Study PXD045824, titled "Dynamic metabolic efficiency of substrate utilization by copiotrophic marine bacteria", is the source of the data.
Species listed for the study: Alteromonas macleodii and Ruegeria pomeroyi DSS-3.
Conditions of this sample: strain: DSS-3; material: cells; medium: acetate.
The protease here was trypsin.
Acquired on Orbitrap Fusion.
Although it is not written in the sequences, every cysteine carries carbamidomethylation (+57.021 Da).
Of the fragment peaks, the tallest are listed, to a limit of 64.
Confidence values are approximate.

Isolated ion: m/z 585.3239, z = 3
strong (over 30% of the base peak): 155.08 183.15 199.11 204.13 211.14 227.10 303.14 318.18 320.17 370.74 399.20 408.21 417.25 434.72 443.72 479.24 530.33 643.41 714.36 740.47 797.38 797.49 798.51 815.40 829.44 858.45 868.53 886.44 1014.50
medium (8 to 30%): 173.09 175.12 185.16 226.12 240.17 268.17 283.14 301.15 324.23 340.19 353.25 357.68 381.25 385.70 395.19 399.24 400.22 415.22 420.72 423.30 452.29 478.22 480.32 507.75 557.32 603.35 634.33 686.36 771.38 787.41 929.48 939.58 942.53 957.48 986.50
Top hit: YRPPAETAAGPLLVNGK
ID confidence: confident
Error: -1.4 ppm | Explained intensity: 78% | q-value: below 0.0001 | Protein's organism: Ruegeria pomeroyi | Stretches of unproven order: Y1-R2, P3-E6, G16-K17
Ion assignments:
ion	m/z
int(GP)	155.08
int(TA)	173.09
int(PL-CO)	183.15
y2	204.13
int(PL)	211.14
int(AGP)	226.12
int(GPL)	268.17
y3-NH3	301.15
b2-NH3	303.14
y3	318.18
b2	320.17
int(PLL)	324.23
b6^2	357.68
y7^2	370.74
int(GPLL)	381.25
int(PPAE)	395.19
b7-H2O^2	399.20
y8^2	399.24
y4-NH3	400.22
b7^2	408.21
y4	417.25
int(PLLV)	423.30
b8-H2O^2	434.72
b8^2	443.72
b9^2	479.24
b10^2	507.75
y5	530.33
y6	643.41
a6	686.36
b6	714.36
y7	740.47
a7	787.41
y8	797.49
b7	815.40
a8	858.45
y9	868.53
b8	886.44
a9	929.48
b9	957.48
a10	986.50
b10	1014.50